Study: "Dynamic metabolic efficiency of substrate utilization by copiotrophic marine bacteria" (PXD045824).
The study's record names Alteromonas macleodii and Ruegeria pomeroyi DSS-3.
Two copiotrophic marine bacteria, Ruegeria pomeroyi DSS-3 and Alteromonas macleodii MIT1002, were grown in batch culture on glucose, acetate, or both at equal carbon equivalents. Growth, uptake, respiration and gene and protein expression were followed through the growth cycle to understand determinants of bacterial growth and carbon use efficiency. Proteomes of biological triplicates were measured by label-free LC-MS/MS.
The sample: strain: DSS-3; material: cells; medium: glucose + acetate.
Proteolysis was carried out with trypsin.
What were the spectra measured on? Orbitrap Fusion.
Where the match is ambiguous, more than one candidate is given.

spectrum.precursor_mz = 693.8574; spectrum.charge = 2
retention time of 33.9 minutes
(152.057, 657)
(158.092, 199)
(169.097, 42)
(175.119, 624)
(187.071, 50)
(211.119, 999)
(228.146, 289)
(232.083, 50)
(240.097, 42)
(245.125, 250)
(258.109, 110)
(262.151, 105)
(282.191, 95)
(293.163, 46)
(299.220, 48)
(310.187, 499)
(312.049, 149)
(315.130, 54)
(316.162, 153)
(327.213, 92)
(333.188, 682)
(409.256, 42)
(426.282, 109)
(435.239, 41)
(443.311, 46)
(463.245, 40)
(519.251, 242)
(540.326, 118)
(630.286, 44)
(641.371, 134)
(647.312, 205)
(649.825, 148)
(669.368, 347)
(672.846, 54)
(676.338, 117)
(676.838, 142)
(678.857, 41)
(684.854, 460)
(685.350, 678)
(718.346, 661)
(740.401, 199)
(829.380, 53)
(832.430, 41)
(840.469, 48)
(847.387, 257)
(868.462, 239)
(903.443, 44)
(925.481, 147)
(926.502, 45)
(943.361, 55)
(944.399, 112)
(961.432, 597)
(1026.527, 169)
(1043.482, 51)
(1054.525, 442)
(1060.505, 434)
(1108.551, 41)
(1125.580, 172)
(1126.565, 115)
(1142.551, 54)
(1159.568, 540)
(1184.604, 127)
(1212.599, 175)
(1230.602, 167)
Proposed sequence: ARVVNEAQGEASR
Est. probability: 99%
Not ruled out: -
Mods: none
Formula: C55H95N21O21
Matched intensity: 84%
Backbone bonds with an ion: 11 of 12
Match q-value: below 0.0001
Protein: Protein HflK (SPO1329, Q5LTT3)
Protein positions: 307-319
Residues the ladder does not order: A1-R2
Peaks accounted for: 158.092 -> y(1)-17 | 175.119 -> y(1) | 187.071 -> internal-GE | 211.119 -> b(2)-17 | 228.146 -> b(2) | 240.097 -> internal-GEA-18 | 245.125 -> y(2)-17 | 258.109 -> internal-GEA | 262.151 -> y(2) | 299.220 -> a(3) | 310.187 -> b(3)-17 | 315.130 -> internal-NEA | 316.162 -> y(3)-17 | 327.213 -> b(3) | 333.188 -> y(3) | 409.256 -> b(4)-17 | 426.282 -> b(4) | 463.245 -> b(9)^2+ | 519.251 -> y(5) | 540.326 -> b(5) | 630.286 -> y(6)-17 | 641.371 -> a(6) | 647.312 -> y(6) | 649.825 -> y(12)-17^2+ | 669.368 -> b(6) | 684.854 -> precursor-18^2+ | 685.350 -> precursor-17^2+ | 718.346 -> y(7) | 740.401 -> b(7) | 829.380 -> y(8)-18 | 840.469 -> a(8) | 847.387 -> y(8) | 868.462 -> b(8) | 925.481 -> b(9) | 944.399 -> y(9)-17 | 961.432 -> y(9) | 1026.527 -> a(10) | 1043.482 -> y(10)-17 | 1054.525 -> b(10) | 1060.505 -> y(10) | 1142.551 -> y(11)-17 | 1159.568 -> y(11) | 1184.604 -> a(12) | 1212.599 -> b(12)